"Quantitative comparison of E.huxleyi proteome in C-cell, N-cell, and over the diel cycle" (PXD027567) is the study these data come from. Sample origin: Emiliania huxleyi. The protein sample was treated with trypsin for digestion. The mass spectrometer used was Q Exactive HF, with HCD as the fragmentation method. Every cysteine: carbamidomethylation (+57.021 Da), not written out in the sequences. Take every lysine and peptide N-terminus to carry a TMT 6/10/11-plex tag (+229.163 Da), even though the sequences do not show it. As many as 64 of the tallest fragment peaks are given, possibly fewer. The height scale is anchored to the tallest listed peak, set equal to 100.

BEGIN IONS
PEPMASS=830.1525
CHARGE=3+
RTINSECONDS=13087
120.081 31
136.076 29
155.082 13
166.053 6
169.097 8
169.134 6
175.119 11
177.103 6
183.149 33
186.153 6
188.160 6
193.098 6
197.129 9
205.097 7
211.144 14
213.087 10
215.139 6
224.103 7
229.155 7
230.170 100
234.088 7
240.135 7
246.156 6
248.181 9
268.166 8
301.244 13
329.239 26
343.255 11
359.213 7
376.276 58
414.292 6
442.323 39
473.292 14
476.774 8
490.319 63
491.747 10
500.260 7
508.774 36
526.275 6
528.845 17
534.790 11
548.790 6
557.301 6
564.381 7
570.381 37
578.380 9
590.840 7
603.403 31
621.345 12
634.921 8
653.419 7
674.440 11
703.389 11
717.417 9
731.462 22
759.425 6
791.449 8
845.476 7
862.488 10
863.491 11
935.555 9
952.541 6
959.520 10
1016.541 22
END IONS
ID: VIQM(+15.99)QNGPLLLTGFGALNK
Estimated confidence: high
Alternatives: none in contention
Mods: oxidation on M4 | Molecular formula: C107[13C]8H192N26[15N]2O30S | Calculated mass: 2487.4289 Da | Share of listed intensity explained: 63% | Bonds covered: 13 of 18 | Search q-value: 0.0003 | Observed mass: 2487.436 Da | Order not fixed by the main ion series: P8-T12, G13-F14
Peak identities: 230.17 (cleaved tag), 490.32 (y2), 376.28 (y1), 442.32 (b2), 570.38 (b3), 183.15 (int(PL-CO)), 603.40 (y3), 120.08 (imm F), 329.24 (b1), 1016.54 (b7), 731.46 (y5), 211.14 (int(PL)), 473.29 (y2-NH3), 301.24 (a1), 155.08 (int(GP)), 674.44 (y4), 959.52 (b6), 717.42 (b4), 197.13 (int(LT-H2O)), 935.56 (y7), 268.17 (int(GPL)), 845.48 (b5), 205.10 (int(GF)), 653.42 (b4-CH4SO), 215.14 (int(LT)), 177.10 (int(GF-CO)), 952.54 (b7-CH4SO)